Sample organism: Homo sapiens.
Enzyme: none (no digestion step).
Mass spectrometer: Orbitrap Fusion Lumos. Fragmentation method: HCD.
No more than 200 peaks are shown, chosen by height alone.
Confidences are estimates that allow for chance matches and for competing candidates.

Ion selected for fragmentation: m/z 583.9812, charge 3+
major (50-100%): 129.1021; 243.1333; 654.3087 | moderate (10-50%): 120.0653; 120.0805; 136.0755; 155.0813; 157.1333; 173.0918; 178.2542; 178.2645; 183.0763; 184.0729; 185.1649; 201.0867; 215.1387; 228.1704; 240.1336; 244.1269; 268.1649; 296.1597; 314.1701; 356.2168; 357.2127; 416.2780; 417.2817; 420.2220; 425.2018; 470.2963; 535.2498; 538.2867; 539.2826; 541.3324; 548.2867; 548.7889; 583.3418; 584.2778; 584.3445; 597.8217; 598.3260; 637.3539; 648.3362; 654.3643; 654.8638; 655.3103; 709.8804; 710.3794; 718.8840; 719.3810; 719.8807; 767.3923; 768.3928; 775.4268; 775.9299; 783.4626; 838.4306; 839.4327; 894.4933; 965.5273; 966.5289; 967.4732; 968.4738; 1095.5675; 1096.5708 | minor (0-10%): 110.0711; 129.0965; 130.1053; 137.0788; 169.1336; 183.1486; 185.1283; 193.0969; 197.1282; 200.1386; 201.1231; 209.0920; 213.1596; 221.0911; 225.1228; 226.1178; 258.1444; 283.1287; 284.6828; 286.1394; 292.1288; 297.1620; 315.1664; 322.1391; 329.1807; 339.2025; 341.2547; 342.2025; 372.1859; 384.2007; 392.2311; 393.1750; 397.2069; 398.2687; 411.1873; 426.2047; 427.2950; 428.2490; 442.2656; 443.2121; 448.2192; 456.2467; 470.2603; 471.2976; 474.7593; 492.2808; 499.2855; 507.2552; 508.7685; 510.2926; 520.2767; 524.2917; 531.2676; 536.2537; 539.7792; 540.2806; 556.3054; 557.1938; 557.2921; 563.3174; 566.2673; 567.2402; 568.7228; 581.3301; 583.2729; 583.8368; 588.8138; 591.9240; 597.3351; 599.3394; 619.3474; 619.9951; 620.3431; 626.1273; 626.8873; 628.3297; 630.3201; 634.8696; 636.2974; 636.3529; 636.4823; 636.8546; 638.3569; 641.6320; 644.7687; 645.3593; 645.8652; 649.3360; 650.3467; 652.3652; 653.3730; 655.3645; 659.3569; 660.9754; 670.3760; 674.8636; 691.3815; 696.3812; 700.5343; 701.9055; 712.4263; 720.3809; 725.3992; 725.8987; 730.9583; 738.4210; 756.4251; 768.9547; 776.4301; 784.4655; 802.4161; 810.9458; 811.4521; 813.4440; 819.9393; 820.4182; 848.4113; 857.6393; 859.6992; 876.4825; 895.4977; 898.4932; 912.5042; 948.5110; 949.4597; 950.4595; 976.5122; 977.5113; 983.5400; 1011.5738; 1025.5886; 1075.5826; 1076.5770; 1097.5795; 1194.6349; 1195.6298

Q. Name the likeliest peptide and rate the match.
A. EALELVKEAIDKAGYT (0.99)

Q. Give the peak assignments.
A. 654.3087 y6; 243.1333 LE internal; 425.2018 b4-18; 173.0918 a2; 548.2867 y10(2+); 538.2867 b5-18; 967.4732 y9; 136.0755 imm. Y; 296.1597 b3-18; 767.3923 y7; 539.2826 y5; 120.0653 y1; 838.4306 y8; 215.1387 LE-28 internal; 201.0867 b2; 894.4933 b8-18; 718.8840 y13(2+); 1095.5675 y10; 719.3810 y13(2+) iso1; 548.7889 y10(2+) iso1; 654.8638 y12(2+) iso1; 655.3103 y6 iso1; 183.0763 b2-18; 710.3794 y13-18(2+) iso1; 228.1704 VK internal; 654.3643 y12(2+); 597.8217 y11(2+); 637.3539 b6-18; 965.5273 b9-18; 709.8804 y13-18(2+); 356.2168 LEL internal; 357.2127 VKE internal; 470.2963 ELVK internal; 1096.5708 y10 iso1; 775.4268 y14(2+); 968.4738 y9 iso1; 244.1269 DK internal; 775.9299 y14(2+) iso1; 839.4327 y8 iso1; 185.1649 LV-28 internal; 157.1333 AL-28 internal; 598.3260 y11(2+) iso1; 314.1701 b3; 420.2220 KAGY internal; 768.3928 y7 iso1; 966.5289 b9-18 iso1; 783.4626 b7; 719.8807 y13(2+) iso2; 240.1336 KE-18 internal; 428.2490 VKEA internal; 315.1664 DKA internal; 193.0969 GY-28 internal; 185.1283 AL internal; 810.9458 y15(2+); 426.2047 b4-18 iso1; 283.1287 y2; 912.5042 b8; 213.1596 LV internal; 670.3760 b12(2+); 645.3593 y12-18(2+); 895.4977 b8-18 iso1; 638.3569 b6-18 iso1; 636.2974 y6-18; 949.4597 y9-18; 442.2656 KEAI internal; 776.4301 y14(2+) iso2; 983.5400 b9; 322.1391 y3-18; 372.1859 DKAG internal; 225.1228 LE-18 internal; 393.1750 y4-18; 588.8138 y11-18(2+); 329.1807 KEA internal; 784.4655 b7 iso1; 655.3645 y12(2+) iso2; 811.4521 y15(2+) iso1; 384.2007 y7(2+); 820.4182 y8-18; 297.1620 b3-18 iso1; 342.2025 ELV internal; 443.2121 b4; 540.2806 y5 iso1; 720.3809 y13(2+) iso3; 950.4595 y9-18 iso1; 1194.6349 y11; 292.1288 AGY internal; 341.2547 LVK internal; 221.0911 GY internal; 725.3992 b14-18(2+); 339.2025 VKE-18 internal; 645.8652 y12-18(2+) iso1; 471.2976 ELVK internal iso1; 1195.6298 y11 iso1; 200.1386 KA internal; 258.1444 KE internal; 137.0788 imm. Y iso1; 392.2311 b7(2+); 725.8987 b14-18(2+) iso1; 1097.5795 y10 iso2; 411.1873 y4

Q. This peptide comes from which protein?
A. Gamma-enolase (ENO2, P09104), residues 222 to 237.

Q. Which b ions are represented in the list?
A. b2, b3, b4, b7, b8, b9 and b12.

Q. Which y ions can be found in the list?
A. y1, y2, y4, y5, y6, y7, y8, y9, y10, y11, y12, y13, y14 and y15.